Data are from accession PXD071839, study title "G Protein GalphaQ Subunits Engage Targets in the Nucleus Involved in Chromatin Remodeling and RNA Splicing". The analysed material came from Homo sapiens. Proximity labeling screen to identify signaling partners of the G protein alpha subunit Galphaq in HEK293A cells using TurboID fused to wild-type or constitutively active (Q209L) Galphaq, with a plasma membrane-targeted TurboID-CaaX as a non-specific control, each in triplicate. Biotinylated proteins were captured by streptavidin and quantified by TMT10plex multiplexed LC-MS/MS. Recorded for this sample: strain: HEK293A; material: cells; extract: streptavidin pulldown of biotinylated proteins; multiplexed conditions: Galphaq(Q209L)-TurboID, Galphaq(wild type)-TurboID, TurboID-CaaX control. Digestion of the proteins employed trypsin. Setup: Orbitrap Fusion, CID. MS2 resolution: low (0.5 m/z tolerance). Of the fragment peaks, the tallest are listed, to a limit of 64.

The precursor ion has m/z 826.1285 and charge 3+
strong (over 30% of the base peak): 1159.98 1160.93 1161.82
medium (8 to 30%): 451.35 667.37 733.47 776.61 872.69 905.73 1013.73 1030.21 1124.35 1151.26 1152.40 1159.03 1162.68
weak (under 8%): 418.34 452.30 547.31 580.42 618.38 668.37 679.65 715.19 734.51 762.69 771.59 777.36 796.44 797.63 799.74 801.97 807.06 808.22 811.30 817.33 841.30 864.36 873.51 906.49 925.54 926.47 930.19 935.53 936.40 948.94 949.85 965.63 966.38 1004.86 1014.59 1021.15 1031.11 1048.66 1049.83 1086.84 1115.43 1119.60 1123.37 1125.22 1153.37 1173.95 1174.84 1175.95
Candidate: (tmtpro)-LEADMALAK(tmtpro)EESEK(tmtpro)
Match probability: 99%
PTMs: a TMTpro tag on the N-terminus, a TMTpro tag on K9 and a TMTpro tag on K14 | Chemical formula: C89[13C]21H185N19[15N]6O35S | Error: -3.0 ppm | Bonds covered: 13 of 13 | Organism: Homo sapiens
Peak assignments: 451.35 y1; 580.42 y2; 667.37 y3; 796.44 y4; 925.54 y5; 771.59 y8²⁺; 807.06 y9²⁺; 872.69 y10²⁺; 930.19 y11²⁺; 965.63 y12²⁺; 1030.21 y13²⁺; 418.34 b1; 547.31 b2; 618.38 b3; 733.47 b4; 935.53 b6; 1048.66 b7; 1119.60 b8; 776.61 b9²⁺; 905.73 b11²⁺; 1013.73 b13²⁺; 452.30 y1 13C; 668.37 y3 13C; 734.51 b4 13C; 926.47 y5 13C; 936.40 b6 13C; 1049.83 b7 13C